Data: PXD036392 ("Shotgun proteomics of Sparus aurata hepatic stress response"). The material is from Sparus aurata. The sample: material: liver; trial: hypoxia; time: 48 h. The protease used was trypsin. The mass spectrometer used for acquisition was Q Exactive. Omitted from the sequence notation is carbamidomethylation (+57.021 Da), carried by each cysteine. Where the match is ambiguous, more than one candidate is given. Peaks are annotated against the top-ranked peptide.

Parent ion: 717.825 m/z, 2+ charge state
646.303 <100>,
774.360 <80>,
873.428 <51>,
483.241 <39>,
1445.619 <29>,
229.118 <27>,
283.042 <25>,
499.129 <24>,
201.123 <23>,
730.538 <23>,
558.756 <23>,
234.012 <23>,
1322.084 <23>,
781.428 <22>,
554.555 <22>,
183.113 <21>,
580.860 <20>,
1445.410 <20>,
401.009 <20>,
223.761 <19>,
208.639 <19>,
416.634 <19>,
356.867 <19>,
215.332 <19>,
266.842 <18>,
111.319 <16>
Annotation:
646.30  y(6)
774.36  y(7)
873.43  y(8)
483.24  y(5)
229.12  b(2)
201.12  a(2)
Best candidate: LDSDMVQYGGHGR
Conf.: 0.90
Calculated monoisotopic mass: 1433.6358 Da | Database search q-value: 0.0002 | From protein: 1,4-alpha-glucan branching enzyme (GBE1, A0A671V463) | Protein positions: 635-647 | Organism: Sparus aurata | Measured neutral mass: 1433.635 Da